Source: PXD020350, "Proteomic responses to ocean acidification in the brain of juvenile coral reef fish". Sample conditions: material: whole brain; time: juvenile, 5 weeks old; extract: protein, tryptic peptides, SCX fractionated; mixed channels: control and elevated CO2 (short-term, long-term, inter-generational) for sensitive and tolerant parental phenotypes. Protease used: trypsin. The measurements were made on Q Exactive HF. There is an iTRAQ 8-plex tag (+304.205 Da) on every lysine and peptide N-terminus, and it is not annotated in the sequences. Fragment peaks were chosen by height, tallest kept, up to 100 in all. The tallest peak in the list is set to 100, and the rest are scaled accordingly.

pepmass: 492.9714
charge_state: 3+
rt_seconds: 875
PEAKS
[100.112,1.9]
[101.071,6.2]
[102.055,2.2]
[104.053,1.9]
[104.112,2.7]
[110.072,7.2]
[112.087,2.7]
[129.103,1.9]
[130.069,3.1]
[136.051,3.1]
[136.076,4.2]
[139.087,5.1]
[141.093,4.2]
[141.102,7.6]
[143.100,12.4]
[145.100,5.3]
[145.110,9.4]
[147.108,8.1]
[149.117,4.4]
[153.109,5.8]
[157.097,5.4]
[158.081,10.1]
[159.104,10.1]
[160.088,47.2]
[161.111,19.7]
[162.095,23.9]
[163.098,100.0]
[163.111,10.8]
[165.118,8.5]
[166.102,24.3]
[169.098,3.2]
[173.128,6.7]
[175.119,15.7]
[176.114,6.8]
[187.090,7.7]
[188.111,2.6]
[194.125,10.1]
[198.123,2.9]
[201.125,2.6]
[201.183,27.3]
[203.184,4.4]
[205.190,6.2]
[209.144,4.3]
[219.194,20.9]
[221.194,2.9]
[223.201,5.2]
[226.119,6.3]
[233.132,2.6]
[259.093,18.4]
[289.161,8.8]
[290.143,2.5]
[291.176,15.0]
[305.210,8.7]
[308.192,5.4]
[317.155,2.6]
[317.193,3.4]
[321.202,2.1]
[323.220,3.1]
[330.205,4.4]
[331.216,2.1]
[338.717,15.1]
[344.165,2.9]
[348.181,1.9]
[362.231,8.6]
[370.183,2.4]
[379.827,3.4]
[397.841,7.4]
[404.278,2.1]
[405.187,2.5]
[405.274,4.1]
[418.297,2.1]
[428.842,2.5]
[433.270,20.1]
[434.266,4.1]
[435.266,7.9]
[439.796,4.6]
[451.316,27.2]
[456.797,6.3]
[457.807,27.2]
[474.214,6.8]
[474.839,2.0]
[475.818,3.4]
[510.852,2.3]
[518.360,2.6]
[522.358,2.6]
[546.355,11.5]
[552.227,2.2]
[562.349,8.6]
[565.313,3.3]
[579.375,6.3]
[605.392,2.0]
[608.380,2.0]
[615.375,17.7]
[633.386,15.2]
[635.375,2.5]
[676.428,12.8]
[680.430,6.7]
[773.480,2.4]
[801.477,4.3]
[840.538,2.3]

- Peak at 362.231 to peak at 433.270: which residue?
  Subtraction gives 71.039, which matches the residue mass of alanine (A) (71.037).

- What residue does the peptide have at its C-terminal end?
  The residue is lysine (K).

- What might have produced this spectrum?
  GALSPAPQK
Chance of being right: 0.99
Other contenders: none found

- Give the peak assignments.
  451.316 y1 +K; 579.375 y2 +Q; 676.428 y3 +P; 338.717 y3 2+; 362.231 b1 +G; 433.270 b2 +A; 546.355 b3 +L; 633.386 b4 +S; 801.477 b6 +PA; 562.349 y2-NH3; 330.205 y3-NH3 2+; 615.375 b4-H2O; 405.274 a2; 518.360 a3; 605.392 a4; 773.480 a6; 101.071 imm. Q; 305.210 tag ion

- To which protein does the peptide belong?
  Myelin basic protein (A0A3Q1EK22), residues 45 to 53.

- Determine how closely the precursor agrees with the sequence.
  Error in ppm: +0.2 (calculated m/z 492.9713).

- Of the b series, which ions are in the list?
  b1, b2, b3, b4 and b6.